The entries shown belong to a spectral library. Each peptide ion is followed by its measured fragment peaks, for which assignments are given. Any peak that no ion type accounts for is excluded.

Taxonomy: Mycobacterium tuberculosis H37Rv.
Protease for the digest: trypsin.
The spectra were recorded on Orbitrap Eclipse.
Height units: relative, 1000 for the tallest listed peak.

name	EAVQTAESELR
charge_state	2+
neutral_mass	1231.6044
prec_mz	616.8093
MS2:
m/z: 173.092; Int: 204 [a2]
m/z: 175.119; Int: 361 [y1]
m/z: 183.076; Int: 175 [b2-18]
m/z: 201.087; Int: 381 [b2]
m/z: 282.145; Int: 102 [b3-18]
m/z: 288.203; Int: 172 [y2]
m/z: 299.172; Int: 81 [int AVQ]
m/z: 300.154; Int: 63 [b3]
m/z: 329.181; Int: 68 [int VQT]
m/z: 417.243; Int: 55 [y3]
m/z: 458.233; Int: 136 [y8-18(2+)]
m/z: 458.728; Int: 86 [y8-17(2+)]
m/z: 504.279; Int: 301 [y4]
m/z: 633.322; Int: 268 [y5]
m/z: 704.359; Int: 423 [y6]
m/z: 787.396; Int: 68 [y7-18]
m/z: 805.407; Int: 1000 [y7]
m/z: 915.451; Int: 139 [y8-18]
m/z: 916.440; Int: 281 [y8-17]
m/z: 933.465; Int: 561 [y8]
m/z: 1032.527; Int: 155 [y9]
$$$$
Certainty: 99%